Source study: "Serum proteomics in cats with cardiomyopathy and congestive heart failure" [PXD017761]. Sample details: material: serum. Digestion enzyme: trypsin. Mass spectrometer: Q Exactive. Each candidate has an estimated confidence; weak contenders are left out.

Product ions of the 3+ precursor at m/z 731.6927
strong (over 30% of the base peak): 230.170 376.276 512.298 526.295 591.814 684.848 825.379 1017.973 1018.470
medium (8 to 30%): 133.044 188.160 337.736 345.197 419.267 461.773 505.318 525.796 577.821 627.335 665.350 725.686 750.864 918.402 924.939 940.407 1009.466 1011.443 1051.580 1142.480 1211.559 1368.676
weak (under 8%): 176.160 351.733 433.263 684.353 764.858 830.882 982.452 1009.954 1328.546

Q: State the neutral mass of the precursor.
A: The neutral mass is 2192.056 Da, from (m/z − 1.00728) × 3.

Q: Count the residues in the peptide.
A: 12 amino acid residues.

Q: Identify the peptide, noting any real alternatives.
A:
- (+229.16)-DK(+229.16)YGEMADC(+57.02)C(+57.02)EK(+229.16)	0.99

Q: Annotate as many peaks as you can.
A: 376.276 is y1 | 505.318 is y2 | 665.350 is y3 | 825.379 is y4 | 940.407 is y5 | 1011.443 is y6 | 1142.480 is y7 | 1328.546 is y9 | 924.939 is y11^2+ | 345.197 is b1 | 351.733 is b2^2+ | 433.263 is b3^2+ | 461.773 is b4^2+ | 1051.580 is b5 | 526.295 is b5^2+ | 591.814 is b6^2+ | 627.335 is b7^2+ | 1368.676 is b8 | 684.848 is b8^2+ | 764.858 is b9^2+ | 725.686 is prec-18^3+ | 133.044 is immonium C(cam) | 230.170 is cleaved tag

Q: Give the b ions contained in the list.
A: b1, b2, b3, b4, b5, b6, b7, b8 and b9.

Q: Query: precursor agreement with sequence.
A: Theoretical m/z = 731.6913, thus error = +1.9 ppm.